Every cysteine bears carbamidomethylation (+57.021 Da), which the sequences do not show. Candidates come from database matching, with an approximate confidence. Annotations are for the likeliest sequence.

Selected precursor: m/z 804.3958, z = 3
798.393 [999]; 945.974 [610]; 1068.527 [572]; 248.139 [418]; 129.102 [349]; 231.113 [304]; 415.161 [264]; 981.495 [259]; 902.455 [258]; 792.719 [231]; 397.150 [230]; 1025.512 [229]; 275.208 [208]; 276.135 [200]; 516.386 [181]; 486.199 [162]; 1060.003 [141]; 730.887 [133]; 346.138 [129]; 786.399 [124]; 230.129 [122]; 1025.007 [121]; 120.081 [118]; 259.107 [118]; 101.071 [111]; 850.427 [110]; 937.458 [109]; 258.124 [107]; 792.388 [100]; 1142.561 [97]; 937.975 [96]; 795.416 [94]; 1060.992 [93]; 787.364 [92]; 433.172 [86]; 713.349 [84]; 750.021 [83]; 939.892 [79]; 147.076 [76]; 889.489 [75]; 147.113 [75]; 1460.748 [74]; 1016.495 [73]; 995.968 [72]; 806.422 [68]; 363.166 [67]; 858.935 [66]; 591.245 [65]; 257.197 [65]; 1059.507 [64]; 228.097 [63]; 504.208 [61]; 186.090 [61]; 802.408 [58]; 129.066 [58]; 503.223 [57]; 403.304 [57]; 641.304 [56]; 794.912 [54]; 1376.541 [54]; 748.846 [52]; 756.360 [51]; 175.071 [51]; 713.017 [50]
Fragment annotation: 147.113 [y1] | 275.208 [y2] | 403.304 [y3] | 516.386 [y4] | 889.489 [y7] | 1460.748 [y12] | 730.887 [y12^2] | 794.912 [y13^2] | 858.935 [y14^2] | 902.455 [y15^2] | 945.974 [y16^2] | 981.495 [y17^2] | 1025.007 [y18^2] | 1068.527 [y19^2] | 276.135 [b2] | 363.166 [b3] | 129.102 [y1-H2O] | 257.197 [y2-H2O] | 786.399 [y13-NH3^2] | 850.427 [y14-NH3^2] | 937.458 [y16-NH3^2] | 1016.495 [y18-NH3^2] | 1059.507 [y19-H2O^2] | 258.124 [b2-H2O] | 259.107 [b2-NH3] | 346.138 [b3-NH3] | 433.172 [b4-NH3] | 503.223 [b5-H2O] | 504.208 [b5-NH3] | 591.245 [b6-NH3] | 939.892 [b17-NH3^2] | 101.071 [a1] | 248.139 [a2] | 798.393 [precursor-H2O^3] | 147.076 [int. SS-CO] | 175.071 [int. SS] | 120.081 [imm F] | 795.416 [y13^2 isotope] | 1025.512 [y18^2 isotope] | 1060.003 [y19-H2O^2 isotope]
Top hit: QFSSASSQQGQEEKEEDLKKK (prob. 0.99)
Calculated mass: 2410.1612 Da
Error: +1.8 ppm
Protein's organism: Homo sapiens
Precursor neutral mass: 2410.166 Da

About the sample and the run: Sample from Homo sapiens. Recorded for this sample: extract: whole proteome; method: triplex SILAC (light/medium/heavy), basic reversed-phase fractionation, Q Exactive; silac mix: light DMSO, medium lenalidomide 1 uM, heavy lenalidomide 10 uM; fraction: 06. Digestion enzyme: trypsin. Dissociation method: HCD.